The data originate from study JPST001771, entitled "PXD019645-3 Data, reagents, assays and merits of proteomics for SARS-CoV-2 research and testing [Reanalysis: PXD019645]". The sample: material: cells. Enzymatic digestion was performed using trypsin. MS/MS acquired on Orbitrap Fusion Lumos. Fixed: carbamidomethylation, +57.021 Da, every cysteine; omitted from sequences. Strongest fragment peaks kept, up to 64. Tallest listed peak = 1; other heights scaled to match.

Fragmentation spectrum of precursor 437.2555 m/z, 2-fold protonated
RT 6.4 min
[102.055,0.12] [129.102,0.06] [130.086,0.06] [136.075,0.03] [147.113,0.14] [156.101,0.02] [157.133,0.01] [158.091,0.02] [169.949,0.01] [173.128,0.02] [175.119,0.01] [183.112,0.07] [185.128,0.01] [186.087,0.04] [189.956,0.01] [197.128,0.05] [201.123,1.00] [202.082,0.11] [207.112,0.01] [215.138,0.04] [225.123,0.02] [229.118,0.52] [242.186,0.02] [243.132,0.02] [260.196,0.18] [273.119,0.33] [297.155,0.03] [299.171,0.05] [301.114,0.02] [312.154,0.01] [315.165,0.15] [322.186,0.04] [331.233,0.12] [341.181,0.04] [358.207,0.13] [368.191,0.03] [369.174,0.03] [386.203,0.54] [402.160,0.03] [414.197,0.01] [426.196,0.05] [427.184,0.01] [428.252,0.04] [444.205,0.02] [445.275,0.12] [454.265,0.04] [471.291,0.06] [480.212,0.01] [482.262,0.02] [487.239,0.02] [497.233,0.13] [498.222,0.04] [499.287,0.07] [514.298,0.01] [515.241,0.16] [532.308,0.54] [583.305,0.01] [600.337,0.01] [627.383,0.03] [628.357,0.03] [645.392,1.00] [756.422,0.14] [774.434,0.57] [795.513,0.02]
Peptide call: VEISNAIK
Certainty: firm
Next best: n/a
Modifications: none; Formula: C38H68N10O13; Theoretical neutral mass: 872.4967 Da; Precursor error: -0.3 ppm; Bonds covered: 7 of 7; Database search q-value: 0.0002; Precursor neutral mass: 872.496 Da
Identified fragments: 102.055 -> Imm-E, 129.102 -> y1-H2O, 130.086 -> y1-NH3, 147.113 -> y1, 157.133 -> int(AI-CO), 158.091 -> int(NA-CO), 185.128 -> int(AI), 186.087 -> int(NA), 201.123 -> a2, 202.082 -> int(SN), 215.138 -> int(EI-CO), 225.123 -> int(EI-H2O), 229.118 -> b2, 242.186 -> y2-H2O, 243.132 -> int(EI), 260.196 -> y2, 273.119 -> int(SNA), 297.155 -> int(ISN-H2O), 299.171 -> int(NAI), 315.165 -> int(ISN), 331.233 -> y3, 386.203 -> int(ISNA), 428.252 -> p-H2O^2, 444.205 -> int(EISN), 445.275 -> y4, 514.298 -> y5-H2O, 532.308 -> y5, 627.383 -> y6-H2O, 645.392 -> y6, 756.422 -> y7-H2O, 774.434 -> y7